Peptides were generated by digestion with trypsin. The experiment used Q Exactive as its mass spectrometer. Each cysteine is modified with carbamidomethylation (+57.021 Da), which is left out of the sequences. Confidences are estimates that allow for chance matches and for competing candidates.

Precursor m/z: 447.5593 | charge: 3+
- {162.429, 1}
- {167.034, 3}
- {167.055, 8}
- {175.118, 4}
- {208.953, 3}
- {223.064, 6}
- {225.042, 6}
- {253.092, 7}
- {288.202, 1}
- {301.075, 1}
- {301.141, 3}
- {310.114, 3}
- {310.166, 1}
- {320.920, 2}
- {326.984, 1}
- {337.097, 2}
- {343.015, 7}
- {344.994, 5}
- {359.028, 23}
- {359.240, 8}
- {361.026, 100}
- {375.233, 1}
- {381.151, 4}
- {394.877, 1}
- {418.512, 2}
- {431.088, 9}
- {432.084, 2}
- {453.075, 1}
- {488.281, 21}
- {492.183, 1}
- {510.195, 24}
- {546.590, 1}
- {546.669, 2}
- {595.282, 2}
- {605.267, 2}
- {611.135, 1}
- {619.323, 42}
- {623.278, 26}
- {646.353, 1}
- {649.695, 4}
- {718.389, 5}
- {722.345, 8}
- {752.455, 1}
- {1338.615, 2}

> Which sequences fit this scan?
1. DHGAEIVMEALR (secure, 99%)

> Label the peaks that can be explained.
175.118 [y_1]; 253.092 [b_2]; 288.202 [y_2]; 310.114 [b_3]; 310.166 [y_5^2]; 359.240 [y_3]; 381.151 [b_4]; 488.281 [y_4]; 492.183 [b_5-H2O]; 510.195 [b_5]; 595.282 [a_6]; 605.267 [b_6-H2O]; 619.323 [y_5]; 623.278 [b_6]; 718.389 [y_6]; 722.345 [b_7]

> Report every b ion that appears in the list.
b2, b3, b4, b5, b6 and b7.

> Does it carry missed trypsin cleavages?
None.

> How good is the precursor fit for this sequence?
We calculate m/z 447.5591, so the error is +0.5 ppm.

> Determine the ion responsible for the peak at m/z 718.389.
The peak at m/z 718.389 is y_6: the last 6 residues (VMEALR), charge 1+.